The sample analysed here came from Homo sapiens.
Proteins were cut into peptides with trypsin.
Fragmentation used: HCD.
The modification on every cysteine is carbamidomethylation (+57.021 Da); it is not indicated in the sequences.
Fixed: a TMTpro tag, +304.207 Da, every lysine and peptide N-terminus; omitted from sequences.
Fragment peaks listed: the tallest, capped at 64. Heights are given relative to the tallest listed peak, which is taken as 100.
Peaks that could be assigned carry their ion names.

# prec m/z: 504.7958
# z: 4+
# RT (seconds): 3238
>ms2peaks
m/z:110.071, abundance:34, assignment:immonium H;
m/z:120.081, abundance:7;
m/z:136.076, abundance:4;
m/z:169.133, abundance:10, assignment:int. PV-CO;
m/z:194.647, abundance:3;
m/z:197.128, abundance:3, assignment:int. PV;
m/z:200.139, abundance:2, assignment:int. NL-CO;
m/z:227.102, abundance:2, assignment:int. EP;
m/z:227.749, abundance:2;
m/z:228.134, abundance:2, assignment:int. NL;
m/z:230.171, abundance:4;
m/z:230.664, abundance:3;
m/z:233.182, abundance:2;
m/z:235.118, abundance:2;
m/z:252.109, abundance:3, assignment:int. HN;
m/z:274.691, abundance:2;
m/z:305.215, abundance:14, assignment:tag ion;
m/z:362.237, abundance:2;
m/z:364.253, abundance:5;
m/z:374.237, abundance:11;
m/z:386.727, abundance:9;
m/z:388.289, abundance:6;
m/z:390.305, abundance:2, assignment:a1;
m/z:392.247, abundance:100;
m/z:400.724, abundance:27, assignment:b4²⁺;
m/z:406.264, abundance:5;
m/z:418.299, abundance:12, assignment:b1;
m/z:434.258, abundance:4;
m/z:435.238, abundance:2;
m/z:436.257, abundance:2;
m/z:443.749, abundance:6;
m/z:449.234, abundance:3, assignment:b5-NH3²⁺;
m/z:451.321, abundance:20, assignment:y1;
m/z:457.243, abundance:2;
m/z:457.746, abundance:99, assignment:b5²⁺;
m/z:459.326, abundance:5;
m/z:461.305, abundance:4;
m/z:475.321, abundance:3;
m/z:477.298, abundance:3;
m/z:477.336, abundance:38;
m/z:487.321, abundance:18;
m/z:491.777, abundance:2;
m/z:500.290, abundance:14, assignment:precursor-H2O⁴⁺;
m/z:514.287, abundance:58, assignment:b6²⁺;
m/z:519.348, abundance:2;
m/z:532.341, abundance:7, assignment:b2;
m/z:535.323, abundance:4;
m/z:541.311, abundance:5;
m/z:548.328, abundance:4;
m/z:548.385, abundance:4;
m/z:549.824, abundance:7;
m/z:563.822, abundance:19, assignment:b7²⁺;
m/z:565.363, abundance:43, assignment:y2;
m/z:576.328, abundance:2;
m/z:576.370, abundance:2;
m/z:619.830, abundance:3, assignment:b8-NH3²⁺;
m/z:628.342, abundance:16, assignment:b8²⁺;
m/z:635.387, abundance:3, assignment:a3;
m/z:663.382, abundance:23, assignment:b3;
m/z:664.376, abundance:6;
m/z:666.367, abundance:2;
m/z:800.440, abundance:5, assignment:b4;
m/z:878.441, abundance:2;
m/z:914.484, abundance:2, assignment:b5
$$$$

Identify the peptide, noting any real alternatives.
LNMHNLVEPVNK (near certain)

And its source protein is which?
mRNA-decapping enzyme 1A (DCP1A, Q9NPI6), residues 73 to 84.

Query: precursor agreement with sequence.
The calculated m/z equals 504.7944; accordingly, the error equals +2.9 ppm.